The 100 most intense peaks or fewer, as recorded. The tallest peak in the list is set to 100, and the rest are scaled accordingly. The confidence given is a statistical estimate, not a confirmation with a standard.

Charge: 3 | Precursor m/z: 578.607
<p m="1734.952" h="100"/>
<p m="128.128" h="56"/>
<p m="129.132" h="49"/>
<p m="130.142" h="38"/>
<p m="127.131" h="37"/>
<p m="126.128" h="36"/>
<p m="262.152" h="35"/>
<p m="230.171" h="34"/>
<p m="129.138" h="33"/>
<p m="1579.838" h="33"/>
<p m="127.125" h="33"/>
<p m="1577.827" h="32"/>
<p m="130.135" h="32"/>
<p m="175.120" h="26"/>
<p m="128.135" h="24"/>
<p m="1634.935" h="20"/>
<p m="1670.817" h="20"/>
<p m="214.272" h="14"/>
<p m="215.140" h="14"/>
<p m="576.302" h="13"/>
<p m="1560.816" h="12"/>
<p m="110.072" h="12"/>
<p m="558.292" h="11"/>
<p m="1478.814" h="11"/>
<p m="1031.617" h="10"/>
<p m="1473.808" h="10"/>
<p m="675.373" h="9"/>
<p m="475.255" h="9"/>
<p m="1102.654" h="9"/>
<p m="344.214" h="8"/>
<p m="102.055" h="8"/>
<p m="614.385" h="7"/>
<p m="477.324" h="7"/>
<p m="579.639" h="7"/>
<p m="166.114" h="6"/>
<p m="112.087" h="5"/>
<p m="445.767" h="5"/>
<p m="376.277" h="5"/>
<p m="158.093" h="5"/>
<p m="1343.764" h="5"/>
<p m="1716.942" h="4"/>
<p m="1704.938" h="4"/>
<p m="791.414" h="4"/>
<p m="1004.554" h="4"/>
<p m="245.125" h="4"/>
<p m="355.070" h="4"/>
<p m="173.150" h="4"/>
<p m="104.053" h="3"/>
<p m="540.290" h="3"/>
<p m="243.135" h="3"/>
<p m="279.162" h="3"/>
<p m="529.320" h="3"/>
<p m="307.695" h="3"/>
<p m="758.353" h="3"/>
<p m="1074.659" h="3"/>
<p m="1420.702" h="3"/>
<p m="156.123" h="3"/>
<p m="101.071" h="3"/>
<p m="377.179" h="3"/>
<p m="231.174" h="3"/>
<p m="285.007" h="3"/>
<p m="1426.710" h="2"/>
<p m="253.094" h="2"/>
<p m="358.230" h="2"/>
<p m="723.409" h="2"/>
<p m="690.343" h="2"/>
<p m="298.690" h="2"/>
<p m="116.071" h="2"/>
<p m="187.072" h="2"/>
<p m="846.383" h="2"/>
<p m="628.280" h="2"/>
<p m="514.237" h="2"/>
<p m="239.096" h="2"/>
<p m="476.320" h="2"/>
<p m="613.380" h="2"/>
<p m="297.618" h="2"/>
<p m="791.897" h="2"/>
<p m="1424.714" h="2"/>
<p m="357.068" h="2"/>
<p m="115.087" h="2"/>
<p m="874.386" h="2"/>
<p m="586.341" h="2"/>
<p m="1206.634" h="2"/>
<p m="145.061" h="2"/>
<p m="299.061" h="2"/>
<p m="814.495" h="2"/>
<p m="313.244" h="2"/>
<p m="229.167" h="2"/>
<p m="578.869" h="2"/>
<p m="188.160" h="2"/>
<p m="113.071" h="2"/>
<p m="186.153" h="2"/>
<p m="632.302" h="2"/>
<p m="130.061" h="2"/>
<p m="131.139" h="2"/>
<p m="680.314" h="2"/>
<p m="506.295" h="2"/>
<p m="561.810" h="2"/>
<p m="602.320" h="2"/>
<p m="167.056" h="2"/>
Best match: [+229.1629]-NMTVADSGTNHDSR (prob. 0.99)
Chemical formula: C65[13C]4H113N22[15N]O27S | Calculated mass: 1732.8002 Da | Bonds covered: 9 of 13 | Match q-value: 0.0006 | Protein match: Periplakin (PPL, O60437) | Location: 1598-1611 | Organism: Homo sapiens | Precursor neutral mass: 1732.799 Da
Identified fragments: 175.120 y1; 262.152 y2; 377.179 y3; 514.237 y4; 628.280 y5; 344.214 b1; 475.255 b2; 576.302 b3; 675.373 b4; 158.093 y1-17; 245.125 y2-17; 558.292 b3-18; 104.053 imm(M); 110.072 imm(H); 112.087 imm(R-17); 230.171 tag ion; 126.128 reporter ion; 127.125 reporter ion; 127.131 reporter ion; 128.128 reporter ion; 128.135 reporter ion; 129.132 reporter ion; 129.138 reporter ion; 130.135 reporter ion; 130.142 reporter ion; 131.139 reporter ion; 231.174 tag ion+i

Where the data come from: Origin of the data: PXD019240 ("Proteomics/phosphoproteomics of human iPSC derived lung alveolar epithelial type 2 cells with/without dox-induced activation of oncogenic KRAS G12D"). Sample organism: Homo sapiens. Experimental condition: strain: iPSC line with NKX2-1 GFP and SFTPC tdTomato reporters; material: iPSC-derived alveolar epithelial type 2 cells; genotype: doxycycline-inducible KRAS G12D in AAVS1; extract: whole proteome; tmt mix: doxycycline vs vehicle. Enzymatic digestion was performed using trypsin. Note that the instrument was Q Exactive HF-X. Multiply charged fragments may be listed at their singly charged m/z, since the data were charge-deconvoluted.